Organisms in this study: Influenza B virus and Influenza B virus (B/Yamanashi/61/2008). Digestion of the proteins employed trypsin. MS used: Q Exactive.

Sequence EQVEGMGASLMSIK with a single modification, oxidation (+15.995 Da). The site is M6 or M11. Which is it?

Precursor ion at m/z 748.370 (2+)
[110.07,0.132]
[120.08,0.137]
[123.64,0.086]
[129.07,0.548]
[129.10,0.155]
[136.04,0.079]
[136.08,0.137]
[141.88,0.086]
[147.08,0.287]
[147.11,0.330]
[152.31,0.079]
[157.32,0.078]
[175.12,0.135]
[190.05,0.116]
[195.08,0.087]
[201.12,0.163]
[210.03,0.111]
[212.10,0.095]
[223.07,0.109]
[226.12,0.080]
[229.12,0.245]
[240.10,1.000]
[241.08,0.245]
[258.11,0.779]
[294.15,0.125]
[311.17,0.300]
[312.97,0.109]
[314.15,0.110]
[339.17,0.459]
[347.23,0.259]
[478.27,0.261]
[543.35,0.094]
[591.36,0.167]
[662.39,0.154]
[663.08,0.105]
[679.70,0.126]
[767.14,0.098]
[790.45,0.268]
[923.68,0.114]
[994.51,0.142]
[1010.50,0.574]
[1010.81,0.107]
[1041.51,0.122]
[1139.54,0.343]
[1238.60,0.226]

M6 carries the modification: EQVEGM(+15.99)GASLMSIK. Judged by y4+ at 478.27 and y5+ at 591.36, the fit is to M6 and not to M11.

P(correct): 98%
Labelled peaks: 129.07 int GA, 129.10 y1-H2O+, 147.11 y1+, 201.12 int SL, 229.12 int VE, 240.10 b2-H2O+, 241.08 b2-NH3+, 258.11 b2+, 339.17 b3-H2O+, 347.23 y3+, 478.27 y4+, 591.36 y5+, 1010.50 y10+, 1139.54 y11+, 1238.60 y12+